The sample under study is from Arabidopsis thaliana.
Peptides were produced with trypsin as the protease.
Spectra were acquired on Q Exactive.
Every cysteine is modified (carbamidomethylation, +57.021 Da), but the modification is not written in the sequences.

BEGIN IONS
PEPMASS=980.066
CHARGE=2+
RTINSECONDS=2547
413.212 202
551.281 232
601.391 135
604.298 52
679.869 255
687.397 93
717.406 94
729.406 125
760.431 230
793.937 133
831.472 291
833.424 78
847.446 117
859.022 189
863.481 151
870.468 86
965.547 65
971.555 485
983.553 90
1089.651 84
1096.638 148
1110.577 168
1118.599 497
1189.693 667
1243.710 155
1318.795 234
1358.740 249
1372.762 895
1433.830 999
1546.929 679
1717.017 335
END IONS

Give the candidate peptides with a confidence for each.
NQGLIDKTLLFDVELLK, probability 0.99

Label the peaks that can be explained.
601.39 = y5 | 863.48 = y7 | 1089.65 = y9 | 1318.80 = y11 | 1433.83 = y12 | 717.41 = y12^2+ | 1546.93 = y13 | 1717.02 = y15 | 859.02 = y15^2+ | 413.21 = b4 | 870.47 = b8 | 983.55 = b9 | 1096.64 = b10 | 1243.71 = b11 | 1358.74 = b12 | 679.87 = b12^2+ | 729.41 = b13^2+ | 793.94 = b14^2+ | 965.55 = b9-H2O | 971.56 = p-NH3^2+